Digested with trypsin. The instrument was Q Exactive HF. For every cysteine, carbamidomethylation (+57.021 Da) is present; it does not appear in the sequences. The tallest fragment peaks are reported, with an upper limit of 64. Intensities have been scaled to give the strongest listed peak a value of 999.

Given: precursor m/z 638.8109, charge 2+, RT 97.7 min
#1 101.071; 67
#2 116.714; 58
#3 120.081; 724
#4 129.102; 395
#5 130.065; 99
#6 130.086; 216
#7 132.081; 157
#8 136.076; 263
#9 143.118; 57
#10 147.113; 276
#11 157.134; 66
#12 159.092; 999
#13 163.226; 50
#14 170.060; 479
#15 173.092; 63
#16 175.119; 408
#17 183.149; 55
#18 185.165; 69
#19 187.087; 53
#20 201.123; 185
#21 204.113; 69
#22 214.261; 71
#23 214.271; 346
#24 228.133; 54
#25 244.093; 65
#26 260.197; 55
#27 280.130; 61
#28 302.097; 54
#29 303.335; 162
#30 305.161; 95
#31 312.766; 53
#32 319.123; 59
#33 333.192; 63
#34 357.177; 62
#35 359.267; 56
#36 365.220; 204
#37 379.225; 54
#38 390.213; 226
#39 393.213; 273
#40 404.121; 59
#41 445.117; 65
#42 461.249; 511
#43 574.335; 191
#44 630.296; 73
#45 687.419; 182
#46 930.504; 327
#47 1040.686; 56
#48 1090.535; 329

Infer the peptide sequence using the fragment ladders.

The neutral mass of the precursor (m/z 638.8109, 2+) is 1275.607 Da.

y ions in order from the C-terminus, measured from water plus a proton (19.018):
y1 147.113: +128.095 = K
y2 333.192: +186.079 = W
y3 390.213: +57.021 = G
y4 461.249: +71.036 = A
y5 574.335: +113.086 = L/I
y6 687.419: +113.084 = L/I
y8 930.504: +243.085 = a gap, perhaps D + Q, or E + N, or G + W
y9 1090.535: +160.031 = C(+57.02)
Mass difference, last y ion to MH+: 186.08 = W

Combined: WC[243.085 Da]LLAGWK. These steps give only the mass of each gap. Each L may be isoleucine.

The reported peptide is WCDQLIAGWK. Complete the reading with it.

The gap of 243.085 is DQ, calculated 243.086.
The whole peptide comes to 1275.607 Da, against 1275.607 measured.

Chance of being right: 0.99
Fragment annotation: 101.07 (imm. Q), 129.10 (y1-H2O), 130.09 (y1-NH3), 147.11 (y1), 159.09 (imm. W), 244.09 (internal-DQ), 319.12 (a2), 333.19 (y2), 357.18 (internal-DQL), 390.21 (y3), 404.12 (internal-CDQ), 461.25 (y4), 574.34 (y5), 630.30 (precursor-NH3^2), 687.42 (y6), 930.50 (y8), 1090.54 (y9)